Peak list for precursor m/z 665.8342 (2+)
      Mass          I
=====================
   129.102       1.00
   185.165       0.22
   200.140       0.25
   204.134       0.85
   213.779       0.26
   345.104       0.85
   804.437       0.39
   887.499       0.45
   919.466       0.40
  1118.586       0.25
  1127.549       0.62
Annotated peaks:
204.134,y2 +GK
887.499,y8
345.104,b4
1127.549,b11
129.102,y1-H2O
Call: DGGDVIVRDAEGK
Posterior probability: 0.90
Molecular formula: C54H91N17O22
Calculated mass: 1329.6525 Da
Precursor mass error: +1.0 ppm
Intensity explained: 68%

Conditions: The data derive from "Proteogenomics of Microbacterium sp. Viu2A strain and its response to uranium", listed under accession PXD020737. The sample comes from Microbacterium sp. Recorded for this sample: strain: Viu2A. Digestion was done with trypsin. MS used: Q Exactive HF.